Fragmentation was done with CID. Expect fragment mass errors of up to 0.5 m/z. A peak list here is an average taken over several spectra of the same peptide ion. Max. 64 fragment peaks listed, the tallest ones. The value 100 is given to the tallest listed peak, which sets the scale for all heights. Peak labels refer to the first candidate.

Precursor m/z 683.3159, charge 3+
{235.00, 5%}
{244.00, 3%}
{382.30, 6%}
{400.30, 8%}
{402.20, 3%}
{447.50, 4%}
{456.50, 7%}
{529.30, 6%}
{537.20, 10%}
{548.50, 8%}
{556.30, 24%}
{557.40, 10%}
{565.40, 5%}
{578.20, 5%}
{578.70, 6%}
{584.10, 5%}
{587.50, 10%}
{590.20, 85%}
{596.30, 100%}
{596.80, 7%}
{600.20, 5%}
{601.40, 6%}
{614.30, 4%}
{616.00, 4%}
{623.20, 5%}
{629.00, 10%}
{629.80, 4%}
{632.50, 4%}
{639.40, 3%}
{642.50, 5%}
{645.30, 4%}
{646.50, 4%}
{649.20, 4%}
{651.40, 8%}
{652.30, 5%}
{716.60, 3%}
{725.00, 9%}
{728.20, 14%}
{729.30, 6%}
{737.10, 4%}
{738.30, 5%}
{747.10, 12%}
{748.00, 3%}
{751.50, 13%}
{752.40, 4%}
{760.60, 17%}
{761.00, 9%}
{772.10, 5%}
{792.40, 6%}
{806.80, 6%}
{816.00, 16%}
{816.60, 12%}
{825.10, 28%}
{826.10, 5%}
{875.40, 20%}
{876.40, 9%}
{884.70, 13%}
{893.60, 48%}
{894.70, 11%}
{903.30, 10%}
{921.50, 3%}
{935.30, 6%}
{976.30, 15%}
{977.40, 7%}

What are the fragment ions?
244.00 → y2
400.30 → b3
529.30 → b4
537.20 → b9^2+
556.30 → y6
587.50 → b10^2+
596.30 → y17^3+
600.20 → b5
629.00 → y18^3+
651.40 → y13^2+
725.00 → y14^2+
728.20 → y8
747.10 → b13^2+ or b6
751.50 → y15-H2O^2+
760.60 → y15^2+
816.00 → y16-H2O^2+
825.10 → y16^2+
875.40 → y9
876.40 → y9 iso1
893.60 → y17^2+
903.30 → b17^2+
935.30 → b8
976.30 → y10
977.40 → y10 iso1

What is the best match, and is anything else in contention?
* YVHEAFGMHTFGDSGPAPK 99%

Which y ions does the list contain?
y2, y6, y8, y9, y10, y13, y14, y15, y16, y17 and y18.

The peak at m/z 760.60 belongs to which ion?
You are looking at y15^2+ at m/z 760.60, which corresponds to the last 15 residues (AFGMHTFGDSGPAPK), charge 2+.